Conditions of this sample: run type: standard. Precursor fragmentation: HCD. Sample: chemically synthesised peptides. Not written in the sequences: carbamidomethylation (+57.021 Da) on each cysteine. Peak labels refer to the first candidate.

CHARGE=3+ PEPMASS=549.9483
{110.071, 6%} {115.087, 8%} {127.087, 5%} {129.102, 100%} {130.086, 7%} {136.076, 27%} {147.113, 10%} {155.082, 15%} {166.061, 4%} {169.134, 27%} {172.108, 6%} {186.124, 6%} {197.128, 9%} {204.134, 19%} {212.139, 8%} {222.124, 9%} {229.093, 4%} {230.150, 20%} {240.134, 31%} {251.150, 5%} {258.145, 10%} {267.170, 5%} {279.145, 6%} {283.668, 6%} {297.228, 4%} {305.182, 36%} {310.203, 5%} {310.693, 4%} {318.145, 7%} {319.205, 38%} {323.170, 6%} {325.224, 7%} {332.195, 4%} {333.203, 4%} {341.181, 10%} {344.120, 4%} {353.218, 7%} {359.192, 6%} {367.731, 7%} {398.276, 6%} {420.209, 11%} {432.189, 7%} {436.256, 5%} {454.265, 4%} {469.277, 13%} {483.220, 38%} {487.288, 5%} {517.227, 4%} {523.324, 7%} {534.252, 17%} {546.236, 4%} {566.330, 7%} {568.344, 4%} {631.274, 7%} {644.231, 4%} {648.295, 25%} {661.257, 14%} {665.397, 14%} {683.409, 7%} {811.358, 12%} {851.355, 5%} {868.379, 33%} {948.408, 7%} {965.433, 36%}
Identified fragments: y1 +K = 147.113; y2 +G = 204.134; y3 +T = 305.182; y4 +D = 420.209; y5 +N = 534.252; y6 +N = 648.295; y7 +Y = 811.358; y8 +G = 868.379; y9 +P = 965.433; y9++ = 483.220; b2 +EK = 258.145; b3 +T = 359.192; b4 +K = 487.288; b6 +PV = 683.409; y1-H2O = 129.102; y1-NH3 = 130.086; y2-H2O = 186.124; y5-NH3 = 517.227; y6-NH3 = 631.274; y8-NH3 = 851.355; y9-NH3 = 948.408; b2-H2O = 240.134; b3-H2O = 341.181; b4-H2O = 469.277; b5-H2O = 566.330; b5-H2O++ = 283.668; b6-H2O = 665.397; b6-H2O++ = 333.203; a2 = 230.150; internal-PG-CO = 127.087; internal-PG = 155.082; internal-PV-CO = 169.134; internal-PV = 197.128; internal-NN = 229.093; internal-PGY = 318.145; internal-KPV = 325.224; internal-NND = 344.120; internal-PGYN = 432.189; internal-PGYNND = 661.257; imm(Y) = 136.076
Candidates, best first:
1. EKTKPVPGYNNDTGK (confident, 99%)
Formula: C71H114N20O25
Precursor error: -2.0 ppm
Backbone bonds with an ion: 12 of 14
Precursor neutral mass: 1646.823 Da
Order taken from the database: E1-K2, P5-V6